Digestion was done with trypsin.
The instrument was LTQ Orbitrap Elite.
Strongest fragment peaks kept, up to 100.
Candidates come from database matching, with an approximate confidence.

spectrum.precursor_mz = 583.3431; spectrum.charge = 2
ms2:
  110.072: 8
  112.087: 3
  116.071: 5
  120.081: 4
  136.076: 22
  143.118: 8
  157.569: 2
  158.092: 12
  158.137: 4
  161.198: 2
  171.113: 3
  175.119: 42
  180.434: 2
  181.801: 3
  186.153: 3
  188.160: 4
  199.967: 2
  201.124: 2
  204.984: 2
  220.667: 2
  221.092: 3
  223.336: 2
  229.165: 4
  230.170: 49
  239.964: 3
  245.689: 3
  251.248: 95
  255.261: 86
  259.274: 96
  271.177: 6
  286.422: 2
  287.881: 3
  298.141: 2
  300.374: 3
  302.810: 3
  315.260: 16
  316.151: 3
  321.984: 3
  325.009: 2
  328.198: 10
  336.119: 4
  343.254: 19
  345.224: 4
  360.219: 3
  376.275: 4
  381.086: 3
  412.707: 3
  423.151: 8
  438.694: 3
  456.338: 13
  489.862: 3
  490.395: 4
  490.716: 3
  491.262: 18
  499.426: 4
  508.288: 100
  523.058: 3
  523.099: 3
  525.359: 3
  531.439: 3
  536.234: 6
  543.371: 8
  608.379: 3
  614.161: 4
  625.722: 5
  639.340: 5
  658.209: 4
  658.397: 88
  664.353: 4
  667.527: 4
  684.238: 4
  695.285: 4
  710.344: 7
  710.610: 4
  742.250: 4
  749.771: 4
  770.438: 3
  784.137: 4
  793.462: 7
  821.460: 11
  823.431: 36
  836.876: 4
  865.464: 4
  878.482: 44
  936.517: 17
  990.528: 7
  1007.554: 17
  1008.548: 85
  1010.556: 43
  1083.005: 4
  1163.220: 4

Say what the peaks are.
175.119 [y1 +R], 345.224 [y3 +GI], 508.288 [y4 +Y], 710.344 [y6 +SD], 823.431 [y7 +L], 343.254 [b1 +[+229.1629]-L], 456.338 [b2 +L], 543.371 [b3 +S], 658.397 [b4 +D], 821.460 [b5 +Y], 878.482 [b6 +G], 158.092 [y1-NH3], 271.177 [y2-NH3], 328.198 [y3-NH3], 491.262 [y4-NH3], 525.359 [b3-H2O], 315.260 [a1], 793.462 [a5], 298.141 [int(LSD-H2O)], 316.151 [int(LSD)], 336.119 [int(DYG)], 423.151 [int(SDYG)], 112.087 [immonium R-NH3], 136.076 [immonium Y], 230.170 [tag ion]

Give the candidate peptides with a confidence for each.
[+229.1629]-LLSDYGIR
Reliability: very high

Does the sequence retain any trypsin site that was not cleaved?
No missed sites.

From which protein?
Uncharacterized protein (MGAL_10B059456, A0A8B6EXX5), residues 750 to 757.

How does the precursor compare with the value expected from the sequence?
We calculate m/z 583.3426, so the error is +0.9 ppm.